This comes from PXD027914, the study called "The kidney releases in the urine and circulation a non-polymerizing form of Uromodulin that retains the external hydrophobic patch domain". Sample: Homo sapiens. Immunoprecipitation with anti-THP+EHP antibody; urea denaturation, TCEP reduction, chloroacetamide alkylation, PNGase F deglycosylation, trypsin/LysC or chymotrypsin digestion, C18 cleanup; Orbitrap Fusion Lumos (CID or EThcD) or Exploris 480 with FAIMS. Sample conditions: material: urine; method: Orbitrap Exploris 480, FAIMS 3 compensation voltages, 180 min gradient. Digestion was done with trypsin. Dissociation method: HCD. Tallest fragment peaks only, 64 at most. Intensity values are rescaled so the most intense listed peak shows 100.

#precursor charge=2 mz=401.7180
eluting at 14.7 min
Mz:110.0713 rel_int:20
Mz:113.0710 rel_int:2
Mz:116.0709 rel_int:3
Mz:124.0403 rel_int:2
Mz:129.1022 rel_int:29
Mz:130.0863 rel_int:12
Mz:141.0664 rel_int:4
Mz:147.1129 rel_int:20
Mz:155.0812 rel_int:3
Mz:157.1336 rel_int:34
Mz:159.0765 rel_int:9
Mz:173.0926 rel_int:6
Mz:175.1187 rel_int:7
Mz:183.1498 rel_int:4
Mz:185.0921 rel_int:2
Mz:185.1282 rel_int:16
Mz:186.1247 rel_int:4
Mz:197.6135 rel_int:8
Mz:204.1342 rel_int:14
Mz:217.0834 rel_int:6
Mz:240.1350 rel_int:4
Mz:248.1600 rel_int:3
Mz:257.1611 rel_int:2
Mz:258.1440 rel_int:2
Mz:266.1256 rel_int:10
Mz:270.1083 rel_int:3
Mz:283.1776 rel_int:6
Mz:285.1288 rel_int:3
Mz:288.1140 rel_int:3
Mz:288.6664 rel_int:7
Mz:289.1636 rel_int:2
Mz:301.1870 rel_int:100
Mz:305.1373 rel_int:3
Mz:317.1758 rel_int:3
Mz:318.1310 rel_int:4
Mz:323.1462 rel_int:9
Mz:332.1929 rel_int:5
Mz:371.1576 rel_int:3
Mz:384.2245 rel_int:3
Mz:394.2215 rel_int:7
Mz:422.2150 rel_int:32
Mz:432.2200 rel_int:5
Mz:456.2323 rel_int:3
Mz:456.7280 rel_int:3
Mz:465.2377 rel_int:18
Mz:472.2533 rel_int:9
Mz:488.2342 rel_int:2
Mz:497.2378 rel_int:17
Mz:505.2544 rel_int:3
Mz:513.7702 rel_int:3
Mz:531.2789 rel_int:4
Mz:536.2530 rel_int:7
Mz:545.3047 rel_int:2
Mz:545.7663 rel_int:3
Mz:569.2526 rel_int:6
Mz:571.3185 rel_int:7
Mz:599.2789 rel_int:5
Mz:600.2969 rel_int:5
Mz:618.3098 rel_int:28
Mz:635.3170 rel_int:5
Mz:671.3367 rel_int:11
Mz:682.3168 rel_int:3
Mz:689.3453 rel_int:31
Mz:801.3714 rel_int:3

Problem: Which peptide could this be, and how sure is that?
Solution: IASETPGK, 0.99

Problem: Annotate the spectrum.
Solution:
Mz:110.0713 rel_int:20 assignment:unassigned
Mz:113.0710 rel_int:2 assignment:unassigned
Mz:116.0709 rel_int:3 assignment:unassigned
Mz:124.0403 rel_int:2 assignment:unassigned
Mz:129.1022 rel_int:29 assignment:y1-H2O
Mz:130.0863 rel_int:12 assignment:y1-NH3
Mz:141.0664 rel_int:4 assignment:internal AS-H2O
Mz:147.1129 rel_int:20 assignment:y1
Mz:155.0812 rel_int:3 assignment:internal PG
Mz:157.1336 rel_int:34 assignment:a2
Mz:159.0765 rel_int:9 assignment:internal AS
Mz:173.0926 rel_int:6 assignment:unassigned
Mz:175.1187 rel_int:7 assignment:unassigned
Mz:183.1498 rel_int:4 assignment:unassigned
Mz:185.0921 rel_int:2 assignment:unassigned
Mz:185.1282 rel_int:16 assignment:b2
Mz:186.1247 rel_int:4 assignment:y2-H2O
Mz:197.6135 rel_int:8 assignment:unassigned
Mz:204.1342 rel_int:14 assignment:y2
Mz:217.0834 rel_int:6 assignment:internal SE
Mz:240.1350 rel_int:4 assignment:unassigned
Mz:248.1600 rel_int:3 assignment:unassigned
Mz:257.1611 rel_int:2 assignment:unassigned
Mz:258.1440 rel_int:2 assignment:unassigned
Mz:266.1256 rel_int:10 assignment:unassigned
Mz:270.1083 rel_int:3 assignment:unassigned
Mz:283.1776 rel_int:6 assignment:y3-H2O
Mz:285.1288 rel_int:3 assignment:unassigned
Mz:288.1140 rel_int:3 assignment:unassigned
Mz:288.6664 rel_int:7 assignment:unassigned
Mz:289.1636 rel_int:2 assignment:unassigned
Mz:301.1870 rel_int:100 assignment:y3
Mz:305.1373 rel_int:3 assignment:unassigned
Mz:317.1758 rel_int:3 assignment:unassigned
Mz:318.1310 rel_int:4 assignment:internal SET
Mz:323.1462 rel_int:9 assignment:unassigned
Mz:332.1929 rel_int:5 assignment:unassigned
Mz:371.1576 rel_int:3 assignment:unassigned
Mz:384.2245 rel_int:3 assignment:y4-H2O
Mz:394.2215 rel_int:7 assignment:unassigned
Mz:422.2150 rel_int:32 assignment:unassigned
Mz:432.2200 rel_int:5 assignment:unassigned
Mz:456.2323 rel_int:3 assignment:unassigned
Mz:456.7280 rel_int:3 assignment:unassigned
Mz:465.2377 rel_int:18 assignment:unassigned
Mz:472.2533 rel_int:9 assignment:unassigned
Mz:488.2342 rel_int:2 assignment:unassigned
Mz:497.2378 rel_int:17 assignment:unassigned
Mz:505.2544 rel_int:3 assignment:unassigned
Mz:513.7702 rel_int:3 assignment:unassigned
Mz:531.2789 rel_int:4 assignment:y5
Mz:536.2530 rel_int:7 assignment:unassigned
Mz:545.3047 rel_int:2 assignment:unassigned
Mz:545.7663 rel_int:3 assignment:unassigned
Mz:569.2526 rel_int:6 assignment:unassigned
Mz:571.3185 rel_int:7 assignment:unassigned
Mz:599.2789 rel_int:5 assignment:unassigned
Mz:600.2969 rel_int:5 assignment:y6-H2O
Mz:618.3098 rel_int:28 assignment:y6
Mz:635.3170 rel_int:5 assignment:unassigned
Mz:671.3367 rel_int:11 assignment:y7-H2O
Mz:682.3168 rel_int:3 assignment:unassigned
Mz:689.3453 rel_int:31 assignment:y7
Mz:801.3714 rel_int:3 assignment:unassigned